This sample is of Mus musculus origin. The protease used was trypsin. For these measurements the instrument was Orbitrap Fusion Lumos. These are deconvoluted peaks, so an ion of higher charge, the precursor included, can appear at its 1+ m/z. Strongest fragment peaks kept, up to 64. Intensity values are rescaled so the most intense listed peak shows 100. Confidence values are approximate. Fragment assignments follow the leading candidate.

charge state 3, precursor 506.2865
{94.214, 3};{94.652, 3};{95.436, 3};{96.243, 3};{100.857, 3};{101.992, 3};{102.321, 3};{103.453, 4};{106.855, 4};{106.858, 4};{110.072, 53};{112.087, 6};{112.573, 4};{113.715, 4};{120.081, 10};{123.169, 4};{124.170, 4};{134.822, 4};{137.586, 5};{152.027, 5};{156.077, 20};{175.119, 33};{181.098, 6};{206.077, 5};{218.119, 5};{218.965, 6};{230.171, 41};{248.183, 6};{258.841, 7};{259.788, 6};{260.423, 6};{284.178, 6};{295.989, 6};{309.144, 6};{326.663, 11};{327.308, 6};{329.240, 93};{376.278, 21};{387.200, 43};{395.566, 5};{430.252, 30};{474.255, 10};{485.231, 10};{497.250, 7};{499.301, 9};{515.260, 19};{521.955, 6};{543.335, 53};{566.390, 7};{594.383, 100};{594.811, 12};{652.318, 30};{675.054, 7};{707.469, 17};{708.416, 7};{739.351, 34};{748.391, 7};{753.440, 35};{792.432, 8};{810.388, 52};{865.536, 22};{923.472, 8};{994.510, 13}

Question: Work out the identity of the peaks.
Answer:
- 175.119: y1 +R
- 387.200: y3 +PD
- 515.260: y4 +Q
- 652.318: y5 +H
- 326.663: y5²⁺
- 739.351: y6 +S
- 810.388: y7 +A
- 923.472: y8 +L
- 994.510: y9 +A
- 594.811: y11²⁺ +PP
- 329.240: b1 +(tmt)-V
- 594.383: b4 +PPA
- 707.469: b5 +L
- 865.536: b7 +AS
- 497.250: y4-H2O
- 566.390: a4
- 110.072: immonium H
- 112.087: immonium R-NH3
- 230.171: cleaved tag

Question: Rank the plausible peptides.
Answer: (tmt)-VPPALASHQPDR
Assignment confidence: firm
Other possibilities: n/a

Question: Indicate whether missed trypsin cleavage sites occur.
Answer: Missed sites: 0.

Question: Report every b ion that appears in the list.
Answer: b1, b4, b5 and b7.

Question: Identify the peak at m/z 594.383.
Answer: m/z 594.383, ion b4, the first 4 residues (VPPA), charge 1+.

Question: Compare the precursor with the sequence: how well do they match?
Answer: Expected m/z 506.2860; deviation +1.1 ppm.